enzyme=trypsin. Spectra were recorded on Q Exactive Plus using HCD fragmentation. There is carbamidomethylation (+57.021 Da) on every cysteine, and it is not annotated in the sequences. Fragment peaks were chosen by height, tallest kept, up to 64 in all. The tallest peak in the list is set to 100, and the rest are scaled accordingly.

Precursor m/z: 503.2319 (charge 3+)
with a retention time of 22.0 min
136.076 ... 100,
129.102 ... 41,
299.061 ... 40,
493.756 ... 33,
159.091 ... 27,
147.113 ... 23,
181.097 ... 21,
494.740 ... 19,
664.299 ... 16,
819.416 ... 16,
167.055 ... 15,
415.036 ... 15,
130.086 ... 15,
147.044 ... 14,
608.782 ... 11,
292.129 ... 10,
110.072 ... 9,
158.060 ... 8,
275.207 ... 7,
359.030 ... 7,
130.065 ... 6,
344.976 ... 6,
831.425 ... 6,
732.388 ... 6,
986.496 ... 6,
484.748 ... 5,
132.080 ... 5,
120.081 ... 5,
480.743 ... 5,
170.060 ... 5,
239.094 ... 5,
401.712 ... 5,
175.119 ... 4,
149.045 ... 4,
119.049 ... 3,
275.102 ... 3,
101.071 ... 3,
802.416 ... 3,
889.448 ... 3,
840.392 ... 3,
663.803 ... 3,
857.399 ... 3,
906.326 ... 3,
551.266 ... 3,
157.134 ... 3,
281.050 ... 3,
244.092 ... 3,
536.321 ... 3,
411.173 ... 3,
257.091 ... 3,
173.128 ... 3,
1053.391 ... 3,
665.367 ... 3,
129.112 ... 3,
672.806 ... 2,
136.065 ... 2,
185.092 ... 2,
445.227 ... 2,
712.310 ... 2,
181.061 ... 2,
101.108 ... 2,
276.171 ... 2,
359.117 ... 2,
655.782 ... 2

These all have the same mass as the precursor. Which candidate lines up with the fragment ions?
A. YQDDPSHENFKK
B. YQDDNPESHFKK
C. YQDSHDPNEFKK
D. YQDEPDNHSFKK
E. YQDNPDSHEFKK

Pick A, YQDDPSHENFKK. b and y ions with a match: 14 for A, 8 for B, 7 for C, 6 for D and 6 for E.

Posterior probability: 0.99
Ions assigned:
101.07	imm Q
101.11	imm K
110.07	imm H
120.08	imm F
129.10	y1-18
130.09	y1-17
136.08	imm Y
147.11	y1
185.09	int. PS
244.09	int. QD
275.10	b2-17
275.21	y2
276.17	int. FK
292.13	b2
359.12	int. QDD
401.71	y6^2
445.23	y7^2
484.75	y8-18^2
493.76	y8^2
536.32	y4
551.27	y9^2
608.78	y10^2
663.80	y11-18^2
664.30	y11-17^2
665.37	y5
672.81	y11^2
802.42	y6
889.45	y7
986.50	y8